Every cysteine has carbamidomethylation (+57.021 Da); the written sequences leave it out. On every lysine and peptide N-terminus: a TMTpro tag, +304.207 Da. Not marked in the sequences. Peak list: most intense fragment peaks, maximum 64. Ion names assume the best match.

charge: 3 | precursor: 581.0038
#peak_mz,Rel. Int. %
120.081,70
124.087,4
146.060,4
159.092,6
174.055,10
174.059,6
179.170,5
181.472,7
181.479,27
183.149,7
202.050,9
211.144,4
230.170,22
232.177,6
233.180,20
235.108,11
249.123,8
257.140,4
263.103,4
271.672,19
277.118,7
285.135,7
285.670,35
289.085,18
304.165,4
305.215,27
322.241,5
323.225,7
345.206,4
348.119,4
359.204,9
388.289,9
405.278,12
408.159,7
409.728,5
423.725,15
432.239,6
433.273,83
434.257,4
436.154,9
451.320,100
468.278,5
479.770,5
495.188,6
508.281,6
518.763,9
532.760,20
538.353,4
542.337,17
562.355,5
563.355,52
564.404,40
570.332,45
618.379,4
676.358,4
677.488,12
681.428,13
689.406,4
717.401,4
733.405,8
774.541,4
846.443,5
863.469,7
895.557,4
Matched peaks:
mz,ion
120.081,imm F
159.092,imm W
249.123,internal-FE-CO
257.140,internal-HF-CO
277.118,internal-FE
285.135,internal-HF
285.670,b2^2+
305.215,whole tag
348.119,internal-EW[+31.9898]
359.204,b3^2+
405.278,a1
423.725,b4^2+
433.273,b1
451.320,y1
495.188,internal-FEW[+31.9898]
532.760,b5^2+
542.337,a2
564.404,y2
570.332,b2
677.488,y3
689.406,a3
717.401,b3
846.443,b4
895.557,y4
First choice: QHFEW[+31.9898]LLK
Reliability: 0.90
Next best: none in contention
Error: +2.3 ppm | Bonds covered: 7 of 7 | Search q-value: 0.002 | Protein match: Prolyl endopeptidase (Prep, Q9QUR6) | Residues: 606-613 | Observed mass: 1739.990 Da | Residues the ladder does not order: none

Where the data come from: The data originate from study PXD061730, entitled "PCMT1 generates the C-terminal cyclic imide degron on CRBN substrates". Species listed for the study: Homo sapiens and Mus musculus. Experimental condition: run type: fraction series; material: hippocampus; tmt channels: wild type and Crbn knockout mice (4 each); fraction: 7. The digest was prepared with trypsin. The measurements used Orbitrap Eclipse as the mass spectrometer and HCD for fragmentation.